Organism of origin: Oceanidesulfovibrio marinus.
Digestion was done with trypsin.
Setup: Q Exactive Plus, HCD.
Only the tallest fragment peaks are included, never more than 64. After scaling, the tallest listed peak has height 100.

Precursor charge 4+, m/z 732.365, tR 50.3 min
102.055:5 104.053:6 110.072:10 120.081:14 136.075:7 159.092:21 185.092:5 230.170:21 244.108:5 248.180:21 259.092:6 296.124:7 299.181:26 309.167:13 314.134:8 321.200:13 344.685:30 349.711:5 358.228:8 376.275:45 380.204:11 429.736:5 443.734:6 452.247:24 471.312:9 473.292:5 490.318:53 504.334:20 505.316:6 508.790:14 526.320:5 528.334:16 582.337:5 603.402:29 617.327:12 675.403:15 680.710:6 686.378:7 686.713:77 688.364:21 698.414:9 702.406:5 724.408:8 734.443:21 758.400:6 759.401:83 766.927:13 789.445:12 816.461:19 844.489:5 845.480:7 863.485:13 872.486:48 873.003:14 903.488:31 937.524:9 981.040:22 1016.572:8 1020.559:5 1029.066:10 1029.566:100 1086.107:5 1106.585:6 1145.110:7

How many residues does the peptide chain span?
The peptide has 22 residues.

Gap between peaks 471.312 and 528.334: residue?
Spacing 57.022 -> glycine (G), residue mass 57.021.

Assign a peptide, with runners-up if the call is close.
{"[TMT6plex]-QLGFNNIEEADDGSTGWEMLNK[TMT6plex]": "secure"}

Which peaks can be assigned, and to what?
102.055 = Imm-E, 104.053 = Imm-M, 120.081 = Imm-F, 159.092 = Imm-W, 230.170 = whole tag, 358.228 = b1, 376.275 = y1, 471.312 = b2, 473.292 = y2-NH3, 490.318 = y2, 528.334 = b3, 603.402 = y3, 675.403 = b4, 734.443 = y4, 789.445 = b5, 845.480 = y5-H2O, 863.485 = y5, 903.488 = b6, 1016.572 = b7, 1106.585 = y7